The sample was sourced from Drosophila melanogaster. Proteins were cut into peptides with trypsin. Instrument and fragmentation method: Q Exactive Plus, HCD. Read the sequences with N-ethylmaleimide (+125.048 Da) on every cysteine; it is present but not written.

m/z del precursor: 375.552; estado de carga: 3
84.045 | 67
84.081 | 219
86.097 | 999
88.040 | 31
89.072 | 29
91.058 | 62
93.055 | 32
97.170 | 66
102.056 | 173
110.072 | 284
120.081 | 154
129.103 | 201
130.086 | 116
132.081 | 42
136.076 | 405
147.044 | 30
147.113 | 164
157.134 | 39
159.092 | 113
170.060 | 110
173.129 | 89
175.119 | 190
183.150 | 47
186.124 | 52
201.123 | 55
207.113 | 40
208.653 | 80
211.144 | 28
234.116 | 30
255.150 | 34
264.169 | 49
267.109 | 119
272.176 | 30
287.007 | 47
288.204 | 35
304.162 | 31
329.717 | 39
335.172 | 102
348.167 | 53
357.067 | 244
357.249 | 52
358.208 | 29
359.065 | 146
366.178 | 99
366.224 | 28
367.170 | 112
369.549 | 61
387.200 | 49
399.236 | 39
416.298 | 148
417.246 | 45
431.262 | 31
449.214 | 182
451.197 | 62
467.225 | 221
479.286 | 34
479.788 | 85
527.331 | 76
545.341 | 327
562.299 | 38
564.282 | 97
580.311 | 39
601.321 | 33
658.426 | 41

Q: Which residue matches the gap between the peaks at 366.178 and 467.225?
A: A residue mass of 101.048, that of threonine (T), matches the observed gap of 101.047.

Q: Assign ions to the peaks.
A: [(147.113, "y1 +K"), (416.298, "y3 +LR"), (208.653, "y3^2+"), (545.341, "y4 +E"), (658.426, "y5 +I"), (329.717, "y5^2+"), (267.109, "b2 +HE"), (366.178, "b3 +V"), (467.225, "b4 +T"), (234.116, "b4^2+"), (580.311, "b5 +I"), (129.103, "y1-H2O"), (130.086, "y1-NH3"), (527.331, "y4-H2O"), (264.169, "y4-H2O^2+"), (348.167, "b3-H2O"), (449.214, "b4-H2O"), (562.299, "b5-H2O"), (369.549, "precursor-H2O^3+"), (173.129, "internal VT-CO"), (201.123, "internal VT"), (399.236, "internal ELR"), (84.045, "imm(E-H2O)"), (84.081, "imm(K-NH3)"), (86.097, "imm(L/I)"), (102.056, "imm(E)"), (110.072, "imm(H)")]

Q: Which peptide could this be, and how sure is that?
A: HEVTIELRK (very high, 99%)

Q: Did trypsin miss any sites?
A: Cleavage was missed after R8, for a total of 1.

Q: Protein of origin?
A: Importin subunit alpha (Pen, P52295), residues 28 to 36.